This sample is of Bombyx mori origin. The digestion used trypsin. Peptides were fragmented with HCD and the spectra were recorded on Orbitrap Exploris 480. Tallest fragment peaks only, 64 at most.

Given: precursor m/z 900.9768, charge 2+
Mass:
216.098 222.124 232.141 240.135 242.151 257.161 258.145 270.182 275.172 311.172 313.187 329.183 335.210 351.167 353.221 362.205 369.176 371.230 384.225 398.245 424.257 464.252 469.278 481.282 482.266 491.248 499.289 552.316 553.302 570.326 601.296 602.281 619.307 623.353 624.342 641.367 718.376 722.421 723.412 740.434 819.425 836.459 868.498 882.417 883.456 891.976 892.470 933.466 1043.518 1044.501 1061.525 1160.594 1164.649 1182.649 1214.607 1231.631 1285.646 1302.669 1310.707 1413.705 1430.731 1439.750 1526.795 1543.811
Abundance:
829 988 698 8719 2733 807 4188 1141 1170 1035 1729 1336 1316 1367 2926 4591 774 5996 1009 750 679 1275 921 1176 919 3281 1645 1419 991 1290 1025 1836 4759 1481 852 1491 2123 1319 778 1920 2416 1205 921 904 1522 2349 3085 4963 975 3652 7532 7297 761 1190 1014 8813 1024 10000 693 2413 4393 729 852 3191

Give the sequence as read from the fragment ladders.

The precursor is at m/z 900.9768, its charge is 2+, and its neutral mass is 1799.939 Da.

Series: y; read from: C-terminus; start: water plus a proton (19.018):
y2 275.172: +256.154 = possibly K + Q
y3 362.205: +87.033 = S
y4 491.248: +129.043 = E
y5 619.307: +128.059 = Q
y6 718.376: +99.069 = V
y7 819.425: +101.049 = T
y8 933.466: +114.041 = N
y9 1061.525: +128.059 = Q
y10 1160.594: +99.069 = V
y11 1231.631: +71.037 = A
y12 1302.669: +71.038 = A
y13 1430.731: +128.062 = Q
y14 1543.811: +113.080 = L/I
From: last y ion; to: whole peptide (MH+); difference: 257.14 = possibly A + W, or E + K, or R + T

b ions read from the N-terminal end; the starting point is a proton (1.007):
b2 258.145: +257.138 = possibly E + K, or R + T
b3 371.230: +113.085 = L/I
b4 499.289: +128.059 = Q
b5 570.326: +71.037 = A
b6 641.367: +71.041 = A
b7 740.434: +99.067 = V
b8 868.498: +128.064 = Q
b ion 1182.649: +314.151 = possibly Q + W
b ion 1310.707: +128.058 = Q
b ion 1439.750: +129.043 = E
b ion 1526.795: +87.045 = S
Difference between MH+ less water and the last b ion: 256.14 = possibly K + Q

Partial sequence: <gap 257.138>LQAAVQNTVQES<gap 256.154>. L = Leu or Ile.

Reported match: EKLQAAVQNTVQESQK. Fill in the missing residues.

257.138 = EK (calculated 257.138)
256.154 = QK (calculated 256.154)
Calculated mass 1799.938 Da; observed 1799.939 Da.

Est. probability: 0.99
Ions assigned: y2 275.172; y3 362.205; y4 491.248; y5 619.307; y6 718.376; y7 819.425; y8 933.466; y9 1061.525; y10 1160.594; y11 1231.631; y12 1302.669; y13 1430.731; y14 1543.811; y15(2+) 836.459; b2 258.145; b3 371.230; b4 499.289; b5 570.326; b6 641.367; b7 740.434; b8 868.498; b11 1182.649; b12 1310.707; b13 1439.750; b14 1526.795; y2-H2O 257.161; y5-H2O 601.296; y5-NH3 602.281; y9-H2O 1043.518; y9-NH3 1044.501; y11-NH3 1214.607; y12-NH3 1285.646; y13-NH3 1413.705; b2-H2O 240.135; b3-H2O 353.221; b4-H2O 481.282; b4-NH3 482.266; b5-H2O 552.316; b5-NH3 553.302; b6-H2O 623.353; b6-NH3 624.342; b7-H2O 722.421; b7-NH3 723.412; b11-H2O 1164.649; precursor-H2O(2+) 891.976; precursor-NH3(2+) 892.470; internal NT 216.098; internal LQ 242.151; internal TVQ-H2O 311.172; internal LQA 313.187; internal TVQ 329.183; internal LQAA 384.225